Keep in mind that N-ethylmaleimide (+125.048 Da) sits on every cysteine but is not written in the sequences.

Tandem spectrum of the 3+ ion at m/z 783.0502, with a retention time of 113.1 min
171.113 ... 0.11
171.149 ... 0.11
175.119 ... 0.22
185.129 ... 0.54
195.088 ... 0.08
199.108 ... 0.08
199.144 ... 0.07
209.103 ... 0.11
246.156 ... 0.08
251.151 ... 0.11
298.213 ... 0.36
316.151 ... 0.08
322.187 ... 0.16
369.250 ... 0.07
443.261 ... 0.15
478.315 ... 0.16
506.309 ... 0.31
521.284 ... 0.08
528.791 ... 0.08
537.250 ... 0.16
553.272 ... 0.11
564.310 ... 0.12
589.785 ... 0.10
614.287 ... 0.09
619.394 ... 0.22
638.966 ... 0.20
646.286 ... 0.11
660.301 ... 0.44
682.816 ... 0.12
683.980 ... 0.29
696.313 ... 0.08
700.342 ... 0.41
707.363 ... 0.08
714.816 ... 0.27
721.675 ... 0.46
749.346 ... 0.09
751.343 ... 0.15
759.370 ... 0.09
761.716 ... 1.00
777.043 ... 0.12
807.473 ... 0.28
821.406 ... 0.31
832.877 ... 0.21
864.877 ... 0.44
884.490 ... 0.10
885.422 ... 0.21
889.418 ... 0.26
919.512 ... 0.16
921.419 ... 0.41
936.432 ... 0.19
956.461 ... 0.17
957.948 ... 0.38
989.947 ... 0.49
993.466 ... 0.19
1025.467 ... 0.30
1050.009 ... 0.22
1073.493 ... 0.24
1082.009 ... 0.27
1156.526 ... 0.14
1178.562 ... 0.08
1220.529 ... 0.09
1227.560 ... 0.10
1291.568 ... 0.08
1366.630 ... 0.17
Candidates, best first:
1. AILAHIYHHAM[+15.9949]HDNWFQAR (0.99)
Formula: C107H151N33O26S
Share of listed intensity explained: 75%
Source protein: Eukaryotic translation initiation factor 3 subunit C (eIF3c, A1ZAX1)
Taxon: Drosophila melanogaster
Measured neutral mass: 2346.129 Da
Assigned peaks: 175.119: y1 | 185.129: b2 | 209.103: int. AH | 246.156: y2 | 251.151: int. HI | 298.213: b3 | 322.187: int. LAH | 369.250: b4 | 478.315: a5 | 506.309: b5 | 521.284: y4 | 528.791: b9²⁺ | 537.250: y8²⁺ | 564.310: b10²⁺ | 614.287: y10-CH4SO²⁺ | 619.394: b6 | 646.286: y10²⁺ | 682.816: y11-CH4SO²⁺ | 683.980: y16³⁺ | 707.363: y5 | 714.816: y11²⁺ | 721.675: y17³⁺ | 759.370: y18³⁺ | 761.716: parent-CH4SO³⁺ | 777.043: parent-H2O³⁺ | 821.406: y6 | 832.877: y13-CH4SO²⁺ | 864.877: y13²⁺ | 889.418: y14-CH4SO²⁺ | 919.512: b8 | 921.419: y14²⁺ | 936.432: y7 | 957.948: y15-CH4SO²⁺ | 989.947: y15²⁺ | 993.466: y16-CH4SO²⁺ | 1025.467: y16²⁺ | 1050.009: y17-CH4SO²⁺ | 1073.493: y8 | 1082.009: y17²⁺ | 1156.526: y9-CH4SO | 1220.529: y9 | 1227.560: y10-CH4SO | 1291.568: y10

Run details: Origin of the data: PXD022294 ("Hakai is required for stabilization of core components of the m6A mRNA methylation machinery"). Organism: Drosophila melanogaster. Recorded for this sample: strain: S2R+; material: cells; genotype: control knockdown (lacZ dsRNA). For digestion, trypsin was used. Instrument and fragmentation method: Q Exactive Plus, HCD.